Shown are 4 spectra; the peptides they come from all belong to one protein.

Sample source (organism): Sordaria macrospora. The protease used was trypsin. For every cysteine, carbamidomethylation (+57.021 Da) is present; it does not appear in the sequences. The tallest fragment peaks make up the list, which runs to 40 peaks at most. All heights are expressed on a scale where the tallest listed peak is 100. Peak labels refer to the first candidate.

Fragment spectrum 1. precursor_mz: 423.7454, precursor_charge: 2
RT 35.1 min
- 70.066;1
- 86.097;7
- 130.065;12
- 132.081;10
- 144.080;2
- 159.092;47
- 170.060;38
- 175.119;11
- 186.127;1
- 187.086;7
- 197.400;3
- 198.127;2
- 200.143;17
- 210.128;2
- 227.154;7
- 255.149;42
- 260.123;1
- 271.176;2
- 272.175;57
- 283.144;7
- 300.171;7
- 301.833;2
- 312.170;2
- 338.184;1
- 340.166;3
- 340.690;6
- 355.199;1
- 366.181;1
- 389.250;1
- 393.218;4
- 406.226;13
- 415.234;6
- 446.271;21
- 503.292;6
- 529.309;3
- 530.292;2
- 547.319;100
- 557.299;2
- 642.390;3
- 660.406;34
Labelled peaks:
86.097,imm L/I
159.092,imm W
175.119,y1
260.123,internal-TGT
271.176,y2-NH3
272.175,a2
300.171,b2
389.250,y3
415.234,prec-NH3++
446.271,y4
529.309,y5-H2O
530.292,y5-NH3
547.319,y5
642.390,y6-H2O
660.406,y6
First choice: WLTGTIR
Confidence: very strong

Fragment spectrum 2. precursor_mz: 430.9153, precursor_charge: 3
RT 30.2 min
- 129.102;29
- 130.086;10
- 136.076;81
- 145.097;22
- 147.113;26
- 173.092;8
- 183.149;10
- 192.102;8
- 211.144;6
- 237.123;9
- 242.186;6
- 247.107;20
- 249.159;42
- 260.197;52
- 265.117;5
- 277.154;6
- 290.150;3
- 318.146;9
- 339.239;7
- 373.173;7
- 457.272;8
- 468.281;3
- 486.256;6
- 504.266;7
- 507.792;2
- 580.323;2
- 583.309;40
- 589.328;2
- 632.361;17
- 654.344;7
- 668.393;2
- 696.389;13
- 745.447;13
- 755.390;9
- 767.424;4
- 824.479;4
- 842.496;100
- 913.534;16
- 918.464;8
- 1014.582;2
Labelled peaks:
129.102,y1-H2O
130.086,y1-NH3
136.076,imm Y
145.097,internal-TA-CO
147.113,y1
173.092,internal-TA
183.149,internal-PL-CO
211.144,internal-PL
237.123,internal-YT-CO
242.186,y2-H2O
247.107,internal-YT-H2O
249.159,a2
260.197,y2
265.117,internal-YT
277.154,b2
339.239,internal-PLK
373.173,internal-KED
457.272,y8++
468.281,internal-PLKE
486.256,y4-H2O
504.266,y4
507.792,y9++
580.323,y10-H2O++
583.309,internal-PLKED
589.328,y10++
632.361,y5
696.389,internal-PLKEDI
745.447,y6
842.496,y7
913.534,y8
1014.582,y9
First choice: LYTAPLKEDIK
Confidence: very strong

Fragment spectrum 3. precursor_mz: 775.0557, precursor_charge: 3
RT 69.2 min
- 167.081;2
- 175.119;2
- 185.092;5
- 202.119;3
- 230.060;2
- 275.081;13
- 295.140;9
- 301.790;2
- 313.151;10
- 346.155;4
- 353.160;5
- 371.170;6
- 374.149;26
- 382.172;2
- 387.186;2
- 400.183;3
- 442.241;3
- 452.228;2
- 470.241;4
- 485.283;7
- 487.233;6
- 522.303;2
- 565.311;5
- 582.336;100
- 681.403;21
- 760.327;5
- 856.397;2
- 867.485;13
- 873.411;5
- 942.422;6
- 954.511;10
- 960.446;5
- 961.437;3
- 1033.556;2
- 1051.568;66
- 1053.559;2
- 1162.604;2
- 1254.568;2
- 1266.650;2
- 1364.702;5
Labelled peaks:
167.081,internal-SP-H2O
175.119,y1
185.092,internal-SP
275.081,b2
295.140,internal-PSQ-H2O
313.151,internal-PSQ
346.155,a3
353.160,internal-PSW-H2O
371.170,internal-PSW
374.149,b3
387.186,internal-IGTD
400.183,internal-SPSQ
470.241,internal-PSWV
485.283,y4
487.233,b4
565.311,y5-NH3
582.336,y5
681.403,y6
760.327,b7
867.485,y7
873.411,b8
954.511,y8
960.446,b9
1033.556,y9-H2O
1051.568,y9
1162.604,y10-NH3
1254.568,b12-H2O
1266.650,y11
First choice: CNVIGTDISPSQPSWVPPNVR
Confidence: very strong

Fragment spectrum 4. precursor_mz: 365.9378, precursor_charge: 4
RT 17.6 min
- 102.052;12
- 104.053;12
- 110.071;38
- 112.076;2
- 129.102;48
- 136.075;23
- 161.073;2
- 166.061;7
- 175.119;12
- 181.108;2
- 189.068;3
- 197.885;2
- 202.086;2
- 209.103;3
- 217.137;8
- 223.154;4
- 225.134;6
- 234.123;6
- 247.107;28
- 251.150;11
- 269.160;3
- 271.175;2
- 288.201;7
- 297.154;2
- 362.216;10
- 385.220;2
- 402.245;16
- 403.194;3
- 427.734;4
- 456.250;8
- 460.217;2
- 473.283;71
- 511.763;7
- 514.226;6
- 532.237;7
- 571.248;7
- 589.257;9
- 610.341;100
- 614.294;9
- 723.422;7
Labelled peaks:
104.053,imm M
110.071,imm H
136.075,imm Y
161.073,internal-GM-CO
175.119,y1
181.108,internal-HA-CO
189.068,internal-GM
209.103,internal-HA
223.154,internal-IH-CO
251.150,internal-IH
271.175,y2-NH3
288.201,y2
362.216,y6++
385.220,y3-NH3
402.245,y3
403.194,b3-H2O
427.734,y7++
456.250,y8++
473.283,y4
511.763,y9-H2O++
532.237,b4-H2O
589.257,b5-H2O
610.341,y5
723.422,y6
First choice: EYKEGMIHANIR
Confidence: very strong

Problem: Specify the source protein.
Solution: Methyltransferase (SMACR_09545, A0A8S8ZWZ3).

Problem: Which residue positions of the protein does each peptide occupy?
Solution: LYTAPLKEDIK (140-150), CNVIGTDISPSQPSWVPPNVR (175-195), WLTGTIR (219-225), EYKEGMIHANIR (366-377).

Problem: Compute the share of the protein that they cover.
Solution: They cover 51 of 389 residues (13%).